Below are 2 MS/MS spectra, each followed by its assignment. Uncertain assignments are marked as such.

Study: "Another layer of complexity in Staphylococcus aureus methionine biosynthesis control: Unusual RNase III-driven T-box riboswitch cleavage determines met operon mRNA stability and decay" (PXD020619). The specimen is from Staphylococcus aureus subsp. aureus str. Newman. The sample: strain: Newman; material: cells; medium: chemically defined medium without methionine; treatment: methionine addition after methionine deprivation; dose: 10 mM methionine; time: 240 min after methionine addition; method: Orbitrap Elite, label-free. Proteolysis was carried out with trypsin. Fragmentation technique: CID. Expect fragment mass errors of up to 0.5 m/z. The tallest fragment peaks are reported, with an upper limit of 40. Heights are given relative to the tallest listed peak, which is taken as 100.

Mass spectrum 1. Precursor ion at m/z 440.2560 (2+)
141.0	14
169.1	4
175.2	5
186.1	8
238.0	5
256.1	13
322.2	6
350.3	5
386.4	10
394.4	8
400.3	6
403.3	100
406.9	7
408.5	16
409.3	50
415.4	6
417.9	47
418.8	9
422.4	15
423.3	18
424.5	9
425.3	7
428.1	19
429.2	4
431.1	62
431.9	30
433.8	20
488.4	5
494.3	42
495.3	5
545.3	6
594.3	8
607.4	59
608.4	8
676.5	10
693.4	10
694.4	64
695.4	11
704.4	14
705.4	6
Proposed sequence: [Carbamidomethyl]-KSIATFR 55%; K[Carbamidomethyl]SIATFR 30%
The fragments leave the site open.
Source protein: Large ribosomal subunit protein uL5 (rplE, A6QJ80)
Residues: 72-78
Neutral mass: 878.497 Da
Ion assignments, taking the likeliest candidate:
175.2	y1+
186.1	b1+
256.1	b2-NH3+
322.2	y2+
386.4	b3+
423.3	y3+
431.1	p-H2O++
494.3	y4+
495.3	y4+ M+1
607.4	y5+
608.4	y5+ M+1
676.5	y6-H2O+
694.4	y6+
695.4	y6+ M+1
705.4	b6+

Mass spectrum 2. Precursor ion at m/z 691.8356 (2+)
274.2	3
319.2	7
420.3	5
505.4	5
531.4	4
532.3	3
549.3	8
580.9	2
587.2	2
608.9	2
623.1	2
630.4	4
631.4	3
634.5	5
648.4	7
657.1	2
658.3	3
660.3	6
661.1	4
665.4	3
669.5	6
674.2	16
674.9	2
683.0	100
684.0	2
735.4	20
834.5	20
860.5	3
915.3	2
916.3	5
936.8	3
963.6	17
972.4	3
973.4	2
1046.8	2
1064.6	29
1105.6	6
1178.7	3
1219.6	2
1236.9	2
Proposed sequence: [Carbamidomethyl]-FNTEVTENLMK 80%
Neutral mass: 1381.657 Da
Ion assignments:
319.2	b2+
420.3	b3+
505.4	y4+
531.4	b4-H2O+
549.3	b4+
630.4	b5-H2O+
634.5	y5+
648.4	b5+
683.0	p-H2O++
735.4	y6+
834.5	y7+
860.5	b7-H2O+
963.6	y8+
1064.6	y9+
1105.6	b9+
1178.7	y10+
1219.6	b10-NH3+